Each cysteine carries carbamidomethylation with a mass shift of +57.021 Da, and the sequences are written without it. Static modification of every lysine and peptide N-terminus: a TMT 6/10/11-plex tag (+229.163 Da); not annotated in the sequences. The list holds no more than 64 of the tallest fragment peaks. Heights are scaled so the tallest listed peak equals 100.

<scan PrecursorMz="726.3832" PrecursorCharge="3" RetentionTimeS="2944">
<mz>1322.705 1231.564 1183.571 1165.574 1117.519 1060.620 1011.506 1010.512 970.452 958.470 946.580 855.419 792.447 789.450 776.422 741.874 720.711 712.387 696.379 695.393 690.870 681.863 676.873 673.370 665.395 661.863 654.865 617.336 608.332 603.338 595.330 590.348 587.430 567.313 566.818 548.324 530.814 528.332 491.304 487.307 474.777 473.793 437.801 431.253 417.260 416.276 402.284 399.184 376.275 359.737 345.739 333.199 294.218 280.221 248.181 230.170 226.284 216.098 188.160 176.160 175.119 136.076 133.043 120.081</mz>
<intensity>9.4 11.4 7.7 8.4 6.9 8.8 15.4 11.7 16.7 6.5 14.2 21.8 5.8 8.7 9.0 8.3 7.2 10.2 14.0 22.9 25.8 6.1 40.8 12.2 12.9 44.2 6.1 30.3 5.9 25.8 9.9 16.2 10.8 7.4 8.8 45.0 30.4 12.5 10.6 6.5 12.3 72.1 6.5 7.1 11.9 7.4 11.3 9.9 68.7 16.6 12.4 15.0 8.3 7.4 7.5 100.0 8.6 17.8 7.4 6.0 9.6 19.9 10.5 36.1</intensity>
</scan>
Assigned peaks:
- immonium F, 120.081
- immonium C(cam), 133.043
- whole tag, 230.170
- b1++, 294.218
- b2++, 359.737
- y1+, 376.275
- b3++, 416.276
- b4++, 473.793
- y2+, 491.304
- b5++, 530.814
- y3+, 548.324
- b1+, 587.430
- b7++, 661.863
- y4+, 695.393
- prec-NH3+++, 720.711
- b8++, 741.874
- y5+, 855.419
- b4+, 946.580
- y6+, 970.452
- b5+, 1060.620
- y7+, 1117.519
- y8+, 1231.564
- b7+, 1322.705
Sequence: KMLDNFDCFGDK
Probability correct: 99%
Monoisotopic mass: 2176.1265 Da
Error: +0.6 ppm
Bond coverage: 11 of 11
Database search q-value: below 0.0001
From protein: Condensin complex subunit 1 (NCAPD2, Q15021)
Residues: 1242-1253
Species: Homo sapiens
Neutral mass: 2176.128 Da
Residues the ladder does not order: none

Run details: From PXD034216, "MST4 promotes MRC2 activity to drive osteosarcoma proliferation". Taxonomy: Homo sapiens. Sample details: strain: SaOS-2; material: osteosarcoma cells; tmt mix: MST4 overexpression and empty vector control, three replicates each. Proteolysis: trypsin. Instrument: Orbitrap Fusion, HCD.